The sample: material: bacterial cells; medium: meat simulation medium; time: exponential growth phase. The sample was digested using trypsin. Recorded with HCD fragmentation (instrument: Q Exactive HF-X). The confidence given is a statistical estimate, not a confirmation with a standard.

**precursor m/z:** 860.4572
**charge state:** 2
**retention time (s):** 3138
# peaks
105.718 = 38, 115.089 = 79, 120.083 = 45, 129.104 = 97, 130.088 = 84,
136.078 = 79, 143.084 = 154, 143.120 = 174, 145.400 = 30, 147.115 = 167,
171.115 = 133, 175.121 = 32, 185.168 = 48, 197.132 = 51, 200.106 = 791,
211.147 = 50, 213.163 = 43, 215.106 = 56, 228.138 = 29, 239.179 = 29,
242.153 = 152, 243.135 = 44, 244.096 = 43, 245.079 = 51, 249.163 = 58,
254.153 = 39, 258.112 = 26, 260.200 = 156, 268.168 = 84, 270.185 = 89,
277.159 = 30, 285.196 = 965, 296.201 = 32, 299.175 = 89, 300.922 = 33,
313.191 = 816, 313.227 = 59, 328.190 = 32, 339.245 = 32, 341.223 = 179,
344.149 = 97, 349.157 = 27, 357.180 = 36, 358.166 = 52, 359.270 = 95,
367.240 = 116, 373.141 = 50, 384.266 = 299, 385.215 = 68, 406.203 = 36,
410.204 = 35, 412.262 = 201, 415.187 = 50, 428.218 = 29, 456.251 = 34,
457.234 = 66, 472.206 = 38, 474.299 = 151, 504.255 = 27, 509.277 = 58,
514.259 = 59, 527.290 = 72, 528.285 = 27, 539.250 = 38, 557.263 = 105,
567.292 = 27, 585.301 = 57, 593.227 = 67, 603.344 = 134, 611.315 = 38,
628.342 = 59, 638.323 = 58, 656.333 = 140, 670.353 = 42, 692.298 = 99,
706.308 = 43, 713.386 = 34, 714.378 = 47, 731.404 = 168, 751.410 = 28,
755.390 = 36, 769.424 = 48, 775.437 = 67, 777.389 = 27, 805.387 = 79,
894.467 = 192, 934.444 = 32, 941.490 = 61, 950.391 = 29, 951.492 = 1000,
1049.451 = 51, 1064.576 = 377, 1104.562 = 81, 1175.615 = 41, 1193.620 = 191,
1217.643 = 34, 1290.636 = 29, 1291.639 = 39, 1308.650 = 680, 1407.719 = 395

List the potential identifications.
AAGLVDEIGYQEDVIK
Posterior probability: 99%

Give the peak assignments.
ion	m/z
y1 +K	147.115
y2 +I	260.200
y3 +V	359.270
y4 +D	474.299
y5 +E	603.344
y6 +Q	731.404
y7 +Y	894.467
y8 +G	951.492
y9 +I	1064.576
y10 +E	1193.620
y11 +D	1308.650
y12 +V	1407.719
b2 +AA	143.084
b3 +G	200.106
b4 +L	313.191
b5 +V	412.262
b6 +D	527.290
b7 +E	656.333
b8 +I	769.424
y1-H2O	129.104
y1-NH3	130.088
y6-H2O	713.386
y6-NH3	714.378
y10-H2O	1175.615
y11-H2O	1290.636
b6-H2O	509.277
b7-H2O	638.323
b8-H2O	751.410
a2	115.089
a4	285.196
a5	384.266
a7	628.342
int(LV-CO)	185.168
int(LV)	213.163
int(VD)	215.106
int(EI)	243.135
int(DE)	245.079
int(QE)	258.112
int(GLV)	270.185
int(LVD)	328.190
int(AGLV)	341.223
int(VDE)	344.149
int(GYQ)	349.157
int(DEI)	358.166
int(QED)	373.141
int(GLVD)	385.215
int(DEIG)	415.187
int(LVDE)	457.234
immonium Y	136.078
y11-H2O isotope	1291.639
Likely interfering peptide: IGADFLYSVNSLHER (2+), giving b2 171.115, y1 175.121, b3 242.153, b4 357.180, b5 504.255, y6 755.390, y8 941.490, y9 1104.562, y10 1217.643